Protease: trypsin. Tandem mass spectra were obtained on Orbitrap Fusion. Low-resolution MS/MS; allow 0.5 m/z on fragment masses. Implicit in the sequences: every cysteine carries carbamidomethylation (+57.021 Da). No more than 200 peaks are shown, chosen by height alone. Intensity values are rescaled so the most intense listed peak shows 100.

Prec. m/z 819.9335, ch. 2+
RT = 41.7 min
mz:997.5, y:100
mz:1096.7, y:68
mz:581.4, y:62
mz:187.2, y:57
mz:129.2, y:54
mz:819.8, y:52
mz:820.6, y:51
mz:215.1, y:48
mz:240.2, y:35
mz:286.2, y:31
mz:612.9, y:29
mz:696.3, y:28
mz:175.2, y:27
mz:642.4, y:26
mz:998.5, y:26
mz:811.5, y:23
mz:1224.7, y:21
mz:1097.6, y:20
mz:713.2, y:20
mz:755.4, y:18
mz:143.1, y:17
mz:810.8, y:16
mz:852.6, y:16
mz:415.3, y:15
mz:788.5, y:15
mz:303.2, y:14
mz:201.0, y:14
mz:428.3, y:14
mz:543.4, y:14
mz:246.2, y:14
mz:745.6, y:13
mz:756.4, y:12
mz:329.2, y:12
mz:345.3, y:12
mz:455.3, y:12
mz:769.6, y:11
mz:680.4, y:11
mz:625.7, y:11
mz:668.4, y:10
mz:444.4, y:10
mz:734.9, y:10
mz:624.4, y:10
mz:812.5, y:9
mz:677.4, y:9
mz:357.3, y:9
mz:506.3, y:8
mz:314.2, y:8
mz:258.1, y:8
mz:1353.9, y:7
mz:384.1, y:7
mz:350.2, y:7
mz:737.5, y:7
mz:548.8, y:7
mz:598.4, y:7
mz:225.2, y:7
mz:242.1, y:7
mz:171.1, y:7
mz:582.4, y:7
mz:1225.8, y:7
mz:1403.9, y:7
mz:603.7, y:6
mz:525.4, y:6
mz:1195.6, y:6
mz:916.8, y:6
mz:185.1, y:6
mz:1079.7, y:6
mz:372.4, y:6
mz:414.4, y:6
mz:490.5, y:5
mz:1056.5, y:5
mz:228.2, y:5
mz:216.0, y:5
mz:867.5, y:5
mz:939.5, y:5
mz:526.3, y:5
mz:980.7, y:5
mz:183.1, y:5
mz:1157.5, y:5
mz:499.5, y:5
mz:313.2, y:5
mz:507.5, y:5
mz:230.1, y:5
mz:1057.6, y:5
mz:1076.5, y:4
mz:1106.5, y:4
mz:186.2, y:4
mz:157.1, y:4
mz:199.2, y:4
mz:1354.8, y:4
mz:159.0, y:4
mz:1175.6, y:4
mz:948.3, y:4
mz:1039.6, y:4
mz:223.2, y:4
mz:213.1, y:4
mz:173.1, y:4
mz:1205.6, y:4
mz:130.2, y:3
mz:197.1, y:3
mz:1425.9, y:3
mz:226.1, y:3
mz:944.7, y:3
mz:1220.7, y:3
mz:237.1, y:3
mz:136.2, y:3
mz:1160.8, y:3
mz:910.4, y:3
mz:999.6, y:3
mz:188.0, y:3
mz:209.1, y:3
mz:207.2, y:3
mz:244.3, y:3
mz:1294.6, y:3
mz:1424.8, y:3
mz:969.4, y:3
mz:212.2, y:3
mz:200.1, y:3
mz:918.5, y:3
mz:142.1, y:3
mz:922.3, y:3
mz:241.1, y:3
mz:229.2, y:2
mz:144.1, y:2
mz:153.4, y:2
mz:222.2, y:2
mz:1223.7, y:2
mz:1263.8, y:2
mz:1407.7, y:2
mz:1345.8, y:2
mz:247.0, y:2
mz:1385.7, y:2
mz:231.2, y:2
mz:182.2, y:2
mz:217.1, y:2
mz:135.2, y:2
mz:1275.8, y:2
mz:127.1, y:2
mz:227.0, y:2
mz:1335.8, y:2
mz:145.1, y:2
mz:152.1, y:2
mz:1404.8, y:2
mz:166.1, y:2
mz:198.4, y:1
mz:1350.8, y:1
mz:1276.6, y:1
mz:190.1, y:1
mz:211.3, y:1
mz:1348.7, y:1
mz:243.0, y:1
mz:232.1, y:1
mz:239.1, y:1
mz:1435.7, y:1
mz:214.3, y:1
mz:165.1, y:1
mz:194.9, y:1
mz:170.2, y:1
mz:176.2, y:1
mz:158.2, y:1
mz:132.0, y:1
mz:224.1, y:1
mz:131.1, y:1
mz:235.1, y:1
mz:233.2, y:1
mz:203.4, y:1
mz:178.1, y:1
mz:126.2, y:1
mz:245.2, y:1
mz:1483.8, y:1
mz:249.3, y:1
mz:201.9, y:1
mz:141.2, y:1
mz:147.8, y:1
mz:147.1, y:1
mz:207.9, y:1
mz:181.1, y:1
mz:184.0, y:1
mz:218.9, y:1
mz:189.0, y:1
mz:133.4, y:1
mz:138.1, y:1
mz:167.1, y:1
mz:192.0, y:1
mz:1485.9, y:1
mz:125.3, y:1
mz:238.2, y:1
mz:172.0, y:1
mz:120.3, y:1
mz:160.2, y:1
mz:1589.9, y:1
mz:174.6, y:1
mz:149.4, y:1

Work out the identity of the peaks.
ion	m/z
y8	997.5
y9	1096.7
y5	581.4
a2	187.2
b2	215.1
b3	286.2
y10++	612.9
y6	696.3
y1	175.2
b6	642.4
y8 isotope	998.5
y10	1224.7
y9 isotope	1097.6
y12++	713.2
b4	415.3
b5	543.4
y2	246.2
y3	345.3
y13++	769.6
y11-H2O++	668.4
y4	444.4
b6-H2O	624.4
y11++	677.4
a3	258.1
y9++	548.8
y5 isotope	582.4
y10 isotope	1225.8
b5-H2O	525.4
b10	1195.6
y2-H2O	228.2
y1-H2O	157.1
imm. W	159.0
b2-H2O	197.1
b11	1294.6
y12	1424.8

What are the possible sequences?
TLAEKVWDDHVVAR, very strong

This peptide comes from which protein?
3-isopropylmalate dehydratase large subunit (leuC, A0QUY9), residues 13 to 26.

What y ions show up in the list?
y1, y2, y3, y4, y5, y6, y8, y9, y10, y11, y12 and y13.

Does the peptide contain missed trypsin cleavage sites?
1 found, after K5.

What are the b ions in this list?
b2, b3, b4, b5, b6, b10 and b11.